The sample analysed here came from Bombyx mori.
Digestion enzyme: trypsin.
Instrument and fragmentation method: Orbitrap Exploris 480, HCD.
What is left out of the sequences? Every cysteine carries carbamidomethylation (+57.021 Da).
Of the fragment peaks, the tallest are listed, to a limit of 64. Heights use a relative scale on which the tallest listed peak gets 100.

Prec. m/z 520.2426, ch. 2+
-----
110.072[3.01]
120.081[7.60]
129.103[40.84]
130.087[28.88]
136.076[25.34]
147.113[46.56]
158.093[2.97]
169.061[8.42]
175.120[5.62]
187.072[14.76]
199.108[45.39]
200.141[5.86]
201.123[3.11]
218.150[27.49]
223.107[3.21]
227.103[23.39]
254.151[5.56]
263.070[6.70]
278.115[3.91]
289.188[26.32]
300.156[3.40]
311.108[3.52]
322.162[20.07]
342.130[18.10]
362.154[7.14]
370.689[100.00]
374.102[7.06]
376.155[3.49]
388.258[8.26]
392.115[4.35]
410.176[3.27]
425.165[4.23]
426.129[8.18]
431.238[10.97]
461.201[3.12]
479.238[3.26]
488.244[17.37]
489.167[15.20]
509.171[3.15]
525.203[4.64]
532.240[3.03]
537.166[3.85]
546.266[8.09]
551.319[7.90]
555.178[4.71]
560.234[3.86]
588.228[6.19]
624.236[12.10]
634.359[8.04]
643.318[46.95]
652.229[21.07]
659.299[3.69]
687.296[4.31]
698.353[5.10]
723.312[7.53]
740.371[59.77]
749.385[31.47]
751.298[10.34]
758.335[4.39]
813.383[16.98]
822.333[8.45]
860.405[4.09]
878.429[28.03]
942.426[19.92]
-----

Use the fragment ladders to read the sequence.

The precursor, m/z 520.2426 with charge state 2+, has neutral mass 1038.471 Da.

y series, C-terminal residue first, counted from water plus a proton (19.018):
y1 147.113: +128.095 = K
y2 218.150: +71.037 = A
y3 289.188: +71.038 = A
y4 388.258: +99.070 = V
y5 551.319: +163.061 = Y
y6 698.353: +147.034 = M(+15.99)
y7 813.383: +115.030 = D
y8 942.426: +129.043 = E
MH+ minus the last y ion: 97.05 = P

Here is the b series, read from the N-terminus and starting from a proton (1.007):
b2 227.103: +226.096 = maybe E + P; order not shown
b3 342.130: +115.027 = D
b4 489.167: +147.037 = M(+15.99)
b5 652.229: +163.062 = Y
b6 751.298: +99.069 = V
b7 822.333: +71.035 = A
MH+ less water exceeds the last b ion by 199.13, corresponding to maybe A + K; order not shown

For the matched peptide, PEDM[Oxidation]YVAAK, the calculated mass is 1038.469 Da.

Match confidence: high, 99%
Identified fragments:
147.113: y1
199.108: a2
129.103: y1-H2O
749.385: y7-CH4SO
130.087: y1-NH3
878.429: y8-CH4SO
218.150: y2
289.188: y3
136.076: imm(Y)
227.103: b2
652.229: b5
942.426: y8
342.130: b3
488.244: prec-CH4SO++
813.383: y7
489.167: b4
624.236: a5
751.298: b6
822.333: b7
388.258: y4
634.359: y6-CH4SO
551.319: y5
374.102: int. EDM[Oxidation]-H2O
588.228: b5-CH4SO
200.141: y2-H2O
698.353: y6
555.178: int. EDM[Oxidation]Y
525.203: int. DM[Oxidation]YV
758.335: b7-CH4SO
392.115: int. EDM[Oxidation]
687.296: b6-CH4SO
425.165: b4-CH4SO
410.176: int. M[Oxidation]YV
201.123: y2-NH3